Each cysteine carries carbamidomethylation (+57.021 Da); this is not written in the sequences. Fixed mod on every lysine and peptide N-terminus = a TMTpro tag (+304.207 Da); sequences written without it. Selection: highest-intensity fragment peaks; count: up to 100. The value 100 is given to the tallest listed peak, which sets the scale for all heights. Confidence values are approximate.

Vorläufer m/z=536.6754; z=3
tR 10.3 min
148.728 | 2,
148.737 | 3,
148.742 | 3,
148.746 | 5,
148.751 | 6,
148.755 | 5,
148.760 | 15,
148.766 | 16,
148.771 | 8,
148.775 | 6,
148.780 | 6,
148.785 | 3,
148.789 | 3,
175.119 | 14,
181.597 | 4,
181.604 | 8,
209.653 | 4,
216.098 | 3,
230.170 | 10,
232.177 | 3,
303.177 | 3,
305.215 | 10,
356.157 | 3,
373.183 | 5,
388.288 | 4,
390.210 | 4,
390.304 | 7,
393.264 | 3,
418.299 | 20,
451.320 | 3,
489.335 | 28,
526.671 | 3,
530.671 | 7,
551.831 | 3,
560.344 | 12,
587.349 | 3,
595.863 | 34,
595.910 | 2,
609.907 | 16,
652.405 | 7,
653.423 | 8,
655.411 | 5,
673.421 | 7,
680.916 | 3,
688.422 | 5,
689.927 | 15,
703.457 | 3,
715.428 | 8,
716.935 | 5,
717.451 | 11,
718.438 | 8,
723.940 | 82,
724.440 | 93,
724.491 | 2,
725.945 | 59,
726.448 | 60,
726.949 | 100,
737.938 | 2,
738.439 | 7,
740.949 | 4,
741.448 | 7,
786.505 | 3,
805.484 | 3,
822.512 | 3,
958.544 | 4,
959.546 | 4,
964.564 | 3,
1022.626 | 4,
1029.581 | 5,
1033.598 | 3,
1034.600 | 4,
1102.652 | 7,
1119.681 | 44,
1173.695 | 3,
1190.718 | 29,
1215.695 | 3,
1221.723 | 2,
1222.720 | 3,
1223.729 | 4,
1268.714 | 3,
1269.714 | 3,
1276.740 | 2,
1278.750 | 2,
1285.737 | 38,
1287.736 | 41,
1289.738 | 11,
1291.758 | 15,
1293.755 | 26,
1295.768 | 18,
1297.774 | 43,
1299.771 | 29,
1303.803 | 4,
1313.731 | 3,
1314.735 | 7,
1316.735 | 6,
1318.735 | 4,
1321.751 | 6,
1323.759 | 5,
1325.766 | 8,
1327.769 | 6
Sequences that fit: {"IAPSLKSQR": 0.99}
Formula: C59[13C]14H128N16[15N]4O19 | Calculated mass: 1607.0016 Da | Precursor error: +1.7 ppm | Source protein: Protein ERGIC-53 (Lman1, Q9D0F3)
Fragment ions: 175.119 -> y1 | 303.177 -> y2 | 305.215 -> intact tag | 373.183 -> y3-NH3 | 390.210 -> y3 | 390.304 -> a1 | 418.299 -> b1 | 489.335 -> b2 | 530.671 -> p-H2O^3+ | 551.831 -> y7-NH3^2+ | 560.344 -> y7^2+ | 587.349 -> y8-NH3^2+ | 595.863 -> y8^2+ | 609.907 -> b6^2+ | 653.423 -> b7^2+ | 655.411 -> b4-H2O | 673.421 -> b4 | 717.451 -> b8^2+ | 786.505 -> b5 | 805.484 -> y4-NH3 | 822.512 -> y4 | 1022.626 -> y6 | 1102.652 -> y7-NH3 | 1119.681 -> y7 | 1173.695 -> y8-NH3 | 1190.718 -> y8

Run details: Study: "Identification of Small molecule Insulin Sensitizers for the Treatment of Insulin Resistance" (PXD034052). The sample derives from Mus musculus. Conditions of this sample: multiplex: pooled TMTpro-16plex channels of mixed experimental conditions. The proteins were cleaved with trypsin. Peptides were fragmented with HCD and the spectra were recorded on Orbitrap Eclipse.